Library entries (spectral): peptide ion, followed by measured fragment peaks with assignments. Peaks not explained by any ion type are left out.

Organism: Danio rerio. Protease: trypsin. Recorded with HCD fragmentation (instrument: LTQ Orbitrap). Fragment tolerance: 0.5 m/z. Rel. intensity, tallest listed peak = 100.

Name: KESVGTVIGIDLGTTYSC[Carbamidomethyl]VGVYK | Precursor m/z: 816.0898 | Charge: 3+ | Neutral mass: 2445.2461
│ mass/charge │ I(rel) │ assignment │
│ 136.17 │ 49 │ imm. Y │
│ 147.15 │ 23 │ y1 │
│ 173.21 │ 21 │ b3++ │
│ 310.22 │ 45 │ y2 │
│ 444.32 │ 21 │ b4 │
│ 466.27 │ 24 │ y4 │
│ 501.11 │ 42 │ b5 │
│ 550.20 │ 25 │ b11++ │
│ 665.46 │ 32 │ y12-H2O++ │
│ 674.29 │ 26 │ y12++ │
│ 701.34 │ 58 │ b7 │
│ 702.36 │ 28 │ b7 iso1 │
│ 725.29 │ 35 │ y6 │
│ 812.47 │ 87 │ y7 │
│ 871.44 │ 46 │ b9 │
│ 975.45 │ 84 │ y8 │
│ 976.42 │ 48 │ y8 iso1 │
│ 984.62 │ 43 │ b10 │
│ 1076.50 │ 42 │ y9 │
│ 1077.54 │ 34 │ y9 iso1 │
│ 1099.57 │ 100 │ b11 │
│ 1100.49 │ 47 │ b11 iso1 │
│ 1177.61 │ 35 │ y10 │
│ 1178.55 │ 14 │ y10 iso1 │
│ 1216.58 │ 29 │ y11-H2O │
│ 1217.60 │ 22 │ y11-H2O iso1 │
│ 1234.58 │ 96 │ y11 │
│ 1235.50 │ 38 │ y11 iso1 │
│ 1353.75 │ 9 │ b14-NH3 │
│ 1370.66 │ 10 │ b14 │
│ 1462.75 │ 12 │ y13 │
│ 1727.93 │ 5 │ y16-H2O │
Reliability: near certain